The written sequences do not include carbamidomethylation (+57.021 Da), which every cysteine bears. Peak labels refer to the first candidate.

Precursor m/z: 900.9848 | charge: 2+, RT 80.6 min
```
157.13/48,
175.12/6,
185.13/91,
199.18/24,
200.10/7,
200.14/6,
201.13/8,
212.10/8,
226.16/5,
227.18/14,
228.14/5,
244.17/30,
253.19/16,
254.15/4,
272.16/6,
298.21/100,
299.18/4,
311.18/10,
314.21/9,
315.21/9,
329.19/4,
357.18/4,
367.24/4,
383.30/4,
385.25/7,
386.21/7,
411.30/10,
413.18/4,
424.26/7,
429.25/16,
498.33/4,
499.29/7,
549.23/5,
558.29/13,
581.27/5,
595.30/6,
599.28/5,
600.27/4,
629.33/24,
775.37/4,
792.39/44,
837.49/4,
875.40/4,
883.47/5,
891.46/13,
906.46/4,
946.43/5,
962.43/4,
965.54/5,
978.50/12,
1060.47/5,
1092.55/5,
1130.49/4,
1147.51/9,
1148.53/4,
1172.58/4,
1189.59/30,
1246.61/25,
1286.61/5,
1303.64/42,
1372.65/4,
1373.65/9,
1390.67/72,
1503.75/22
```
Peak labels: 157.13 [a2], 185.13 [b2], 199.18 [II-CO internal], 201.13 [IS internal], 212.10 [PN internal], 226.16 [y2-H2O], 227.18 [II internal], 244.17 [y2], 298.21 [b3], 314.21 [IIS internal], 315.21 [y3], 383.30 [a4], 411.30 [b4], 429.25 [y4], 498.33 [b5], 558.29 [y5], 595.30 [y11(2+)], 629.33 [y6], 775.37 [y7-NH3], 792.39 [y7], 891.46 [y8], 978.50 [y9], 1189.59 [y11], 1246.61 [y12], 1286.61 [y13-NH3], 1303.64 [y13], 1372.65 [y14-H2O], 1373.65 [y14-NH3], 1390.67 [y14], 1503.75 [y15]
Interpretation: AIIISGGPNSVYAENAPK [99%]
Calculated monoisotopic mass: 1799.9418 Da | Error: +7.4 ppm | Matched intensity: 79% | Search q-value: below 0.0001 | From protein: GMP synthase (glutamine-hydrolyzing) (A0A8R1WHW2) | Protein positions: 66-83 | Species: Bombyx mori | Order not fixed by the main ion series: A1-I2, P8-N9, P17-K18

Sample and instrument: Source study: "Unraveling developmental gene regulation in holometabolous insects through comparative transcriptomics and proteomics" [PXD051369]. Derived from Bombyx mori. Experimental condition: material: whole animal; time: egg, freshly laid (white); stage: egg. Protein digestion was performed with trypsin. Peptides were fragmented with HCD and the spectra were recorded on Orbitrap Exploris 480.